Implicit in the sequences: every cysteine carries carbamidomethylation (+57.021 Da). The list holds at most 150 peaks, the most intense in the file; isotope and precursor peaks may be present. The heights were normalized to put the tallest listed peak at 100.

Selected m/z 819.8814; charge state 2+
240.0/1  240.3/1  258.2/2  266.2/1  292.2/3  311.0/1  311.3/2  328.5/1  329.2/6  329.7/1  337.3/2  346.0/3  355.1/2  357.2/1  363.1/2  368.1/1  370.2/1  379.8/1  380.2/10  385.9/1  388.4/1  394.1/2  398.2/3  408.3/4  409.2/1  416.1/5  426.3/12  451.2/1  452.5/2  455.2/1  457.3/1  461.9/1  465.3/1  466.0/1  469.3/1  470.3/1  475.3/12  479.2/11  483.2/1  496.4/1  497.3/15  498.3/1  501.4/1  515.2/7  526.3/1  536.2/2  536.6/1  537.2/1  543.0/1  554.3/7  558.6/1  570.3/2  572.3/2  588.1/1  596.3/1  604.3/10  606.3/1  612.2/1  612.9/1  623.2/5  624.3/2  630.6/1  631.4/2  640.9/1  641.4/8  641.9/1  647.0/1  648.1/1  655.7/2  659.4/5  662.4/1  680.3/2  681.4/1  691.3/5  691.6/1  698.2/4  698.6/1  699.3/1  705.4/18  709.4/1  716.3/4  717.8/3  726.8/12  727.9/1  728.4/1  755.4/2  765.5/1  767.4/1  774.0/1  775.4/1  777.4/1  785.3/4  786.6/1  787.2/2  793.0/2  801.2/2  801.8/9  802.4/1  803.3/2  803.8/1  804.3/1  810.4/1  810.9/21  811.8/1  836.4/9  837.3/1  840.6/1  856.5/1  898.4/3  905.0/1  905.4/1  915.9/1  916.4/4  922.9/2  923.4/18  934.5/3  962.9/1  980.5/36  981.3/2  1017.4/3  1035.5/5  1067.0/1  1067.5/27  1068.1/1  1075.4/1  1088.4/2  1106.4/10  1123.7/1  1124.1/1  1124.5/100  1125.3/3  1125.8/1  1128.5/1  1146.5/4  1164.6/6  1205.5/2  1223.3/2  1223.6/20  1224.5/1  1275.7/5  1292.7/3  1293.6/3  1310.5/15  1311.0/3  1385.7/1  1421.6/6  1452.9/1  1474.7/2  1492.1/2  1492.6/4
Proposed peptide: SVAASVGSGSMTEEQAK 99%
Modifications: none
Theoretical neutral mass: 1637.7567 Da
Share of listed intensity explained: 68%
Backbone bonds with an ion: 14 of 16
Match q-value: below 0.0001
Taxon: Prymnesium parvum
Order not shown by the fragments: S1-V2, E14-Q15
Peaks accounted for: 1124.5 = y11; 980.5 = y9; 1067.5 = y10; 810.9 = precursor-H2O++; 1223.6 = y12; 923.4 = y8; 705.4 = y6; 1310.5 = y13; 497.3 = b6-H2O; 726.8 = y15++; 475.3 = y4; 604.3 = y5; 1106.4 = y11-H2O; 836.4 = y7; 641.4 = b8-H2O; 554.3 = b7-H2O; 515.2 = b6; 1421.6 = b15; 1164.6 = b13; 691.3 = y14++; 416.1 = b5; 659.4 = b8; 1035.5 = b12; 1275.7 = b14-H2O; 1146.5 = b13-H2O; 916.4 = b11-H2O; 1492.6 = b16; 716.3 = b9; 1017.4 = b12-H2O; 1292.7 = y13-H2O; 398.2 = b5-H2O; 934.5 = b11; 258.2 = b3; 572.3 = b7; 311.3 = b4-H2O; 1474.7 = b16-H2O; 1205.5 = y12-H2O; 981.3 = y9 13C; 498.3 = b6-H2O 13C; 837.3 = y7 13C; 1224.5 = y12 13C

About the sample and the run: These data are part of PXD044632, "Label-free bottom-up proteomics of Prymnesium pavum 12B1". Sample species: Prymnesium parvum. Experimental condition: strain: 12B1; material: lyophilized cell pellet; extract: tryptic peptides (urea/SDS lysate). Enzyme used for proteolysis: trypsin. Data were collected with CID fragmentation on Orbitrap Fusion. Expect fragment mass errors of up to 0.5 m/z.